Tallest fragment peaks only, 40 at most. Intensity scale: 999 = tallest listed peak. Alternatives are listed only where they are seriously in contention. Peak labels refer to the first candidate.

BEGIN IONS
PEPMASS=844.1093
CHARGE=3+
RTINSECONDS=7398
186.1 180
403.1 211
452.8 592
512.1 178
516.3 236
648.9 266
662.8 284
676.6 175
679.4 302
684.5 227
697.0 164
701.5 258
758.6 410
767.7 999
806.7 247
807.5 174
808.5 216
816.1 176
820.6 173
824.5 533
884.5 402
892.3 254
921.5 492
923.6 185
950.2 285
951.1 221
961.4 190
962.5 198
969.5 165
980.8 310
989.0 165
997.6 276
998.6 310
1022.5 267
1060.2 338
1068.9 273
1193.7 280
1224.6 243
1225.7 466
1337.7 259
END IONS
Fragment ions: 186.1 b2+ | 516.3 y4+ | 679.4 y5+ | 758.6 y13-H2O++ | 767.7 y13++ | 884.5 b10+ | 921.5 y7+ | 969.5 a11+ | 997.6 b11+ | 1022.5 y8+ | 1193.7 b13+ | 1224.6 y10+ | 1337.7 y11+
Candidate sequences:
1. GQLDGGSVAVLPVIDSTNQYLLDR | 0.90
Precursor error: -0.6 ppm | Intensity explained: 39% | Source protein: Bifunctional ligase/repressor BirA (birA, P06709) | Protein positions: 74-97 | Protein's organism: Escherichia coli | Measured neutral mass: 2529.306 Da | Peptide ends: one end was not made by the enzyme | Order not fixed by the main ion series: G1-Q2, L3-V10, P12-V13, D15-S16, N18-Q19, L21-R24

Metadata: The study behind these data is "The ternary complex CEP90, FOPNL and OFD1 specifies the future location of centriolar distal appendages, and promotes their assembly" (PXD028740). The sample was taken from Homo sapiens. Conditions of this sample: strain: HEK293 Flp-In T-REx; material: centrosome-nucleus complexes; extract: streptavidin pull-down (BioID). Protein cleavage by trypsin. These are CID spectra acquired on Orbitrap Fusion. Fragments were measured at unit resolution, so match them within 0.5 m/z.